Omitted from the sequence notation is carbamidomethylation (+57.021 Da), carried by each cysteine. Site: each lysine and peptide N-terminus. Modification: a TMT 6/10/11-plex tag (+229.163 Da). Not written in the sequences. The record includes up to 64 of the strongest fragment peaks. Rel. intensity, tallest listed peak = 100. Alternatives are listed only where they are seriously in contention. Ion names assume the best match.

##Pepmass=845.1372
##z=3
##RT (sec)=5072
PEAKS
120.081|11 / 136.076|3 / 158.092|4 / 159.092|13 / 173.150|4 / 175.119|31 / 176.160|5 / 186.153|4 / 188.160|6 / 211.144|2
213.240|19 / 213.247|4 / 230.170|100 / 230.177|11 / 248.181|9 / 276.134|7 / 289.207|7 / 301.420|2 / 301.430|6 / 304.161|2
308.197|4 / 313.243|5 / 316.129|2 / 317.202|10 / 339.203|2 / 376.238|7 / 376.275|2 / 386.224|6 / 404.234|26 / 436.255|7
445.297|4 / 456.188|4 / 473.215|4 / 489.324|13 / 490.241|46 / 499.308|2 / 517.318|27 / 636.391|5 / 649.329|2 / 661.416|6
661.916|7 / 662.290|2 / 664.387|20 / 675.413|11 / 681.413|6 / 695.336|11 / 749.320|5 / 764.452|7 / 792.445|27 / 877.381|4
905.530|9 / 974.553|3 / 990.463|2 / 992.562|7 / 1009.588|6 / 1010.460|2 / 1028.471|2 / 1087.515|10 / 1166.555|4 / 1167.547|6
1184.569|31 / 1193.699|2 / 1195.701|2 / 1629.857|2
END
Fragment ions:
- 175.119: y1
- 304.161: y2
- 490.241: y3
- 662.290: y5
- 749.320: y6
- 877.381: y7
- 990.463: y8
- 1087.515: y9
- 1184.569: y10
- 317.202: b1
- 404.234: b2
- 517.318: b3
- 664.387: b4
- 792.445: b5
- 905.530: b6
- 992.562: b7
- 675.413: b8 2+
- 158.092: y1-NH3
- 473.215: y3-NH3
- 1166.555: y10-H2O
- 1167.547: y10-NH3
- 386.224: b2-H2O
- 499.308: b3-H2O
- 974.553: b7-H2O
- 289.207: a1
- 376.238: a2
- 489.324: a3
- 636.391: a4
- 764.452: a5
- 211.144: PL internal
- 276.134: FQ internal
- 308.197: PPL internal
- 316.129: WE internal
- 339.203: PLQ internal
- 436.255: PPLQ internal
- 445.297: SK internal
- 120.081: immonium F
- 159.092: immonium W
- 230.170: whole tag
Assignment: SSIFQISKPPLQSGDWER (prob. 99%)
Molecular formula: C109[13C]8H183N27[15N]2O33
Theoretical neutral mass: 2532.3742 Da
Matched intensity: 79%
Observed mass: 2532.390 Da

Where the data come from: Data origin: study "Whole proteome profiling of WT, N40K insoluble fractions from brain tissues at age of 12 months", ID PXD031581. This sample is of Mus musculus origin. Recorded for this sample: run type: fraction series; material: hippocampus; time: 12 months of age; extract: RIPA-insoluble fraction (8 M urea, 2% SDS); tmt mix: wild type and N40K transgenic; fraction: 32. The peptides result from digestion with trypsin. Run on Q Exactive HF, fragmented with HCD.